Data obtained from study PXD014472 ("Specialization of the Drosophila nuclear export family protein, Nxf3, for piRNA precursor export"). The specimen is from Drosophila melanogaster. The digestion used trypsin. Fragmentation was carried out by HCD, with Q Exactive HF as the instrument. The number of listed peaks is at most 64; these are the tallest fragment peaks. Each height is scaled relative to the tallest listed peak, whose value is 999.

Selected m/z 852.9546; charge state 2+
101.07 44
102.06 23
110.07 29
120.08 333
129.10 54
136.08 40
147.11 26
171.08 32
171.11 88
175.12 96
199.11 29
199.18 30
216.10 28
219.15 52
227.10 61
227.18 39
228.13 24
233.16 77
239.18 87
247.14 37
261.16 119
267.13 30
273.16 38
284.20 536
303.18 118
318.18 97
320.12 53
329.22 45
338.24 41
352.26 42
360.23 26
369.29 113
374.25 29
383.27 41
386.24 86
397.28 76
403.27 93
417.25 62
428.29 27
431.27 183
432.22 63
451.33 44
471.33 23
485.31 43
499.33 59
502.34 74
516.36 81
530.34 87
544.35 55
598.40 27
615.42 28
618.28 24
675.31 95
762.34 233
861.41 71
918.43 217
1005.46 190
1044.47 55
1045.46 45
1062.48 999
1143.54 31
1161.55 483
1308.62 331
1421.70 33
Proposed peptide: LGLLFVGSGVSGGEEGAR
Est. probability: 99%
Also possible: nothing close
PTMs: none; Monoisotopic mass: 1703.8842 Da; Explained intensity: 78%; Backbone bonds with an ion: 14 of 17; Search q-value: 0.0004; Species: Drosophila melanogaster; Neutral mass: 1703.895 Da; Order not shown by the fragments: L1-G2, G13-E14, G16-A17
Peak annotations: [(102.06, "E immonium"), (120.08, "F immonium"), (171.11, "b2"), (175.12, "y1"), (199.18, "int. LL-CO"), (219.15, "int. FV-CO"), (227.18, "int. LL"), (233.16, "int. LF-CO"), (247.14, "int. FV"), (261.16, "int. LF"), (284.20, "b3"), (303.18, "y3"), (360.23, "int. LFV"), (369.29, "a4"), (374.25, "int. LLF"), (397.28, "b4"), (417.25, "int. LFVG"), (431.27, "int. GLLF"), (432.22, "y4"), (516.36, "a5"), (544.35, "b5"), (618.28, "y6"), (675.31, "y7"), (762.34, "y8"), (861.41, "y9"), (918.43, "y10"), (1005.46, "y11"), (1044.47, "y12-H2O"), (1045.46, "y12-NH3"), (1062.48, "y12"), (1143.54, "y13-H2O"), (1161.55, "y13"), (1308.62, "y14"), (1421.70, "y15")]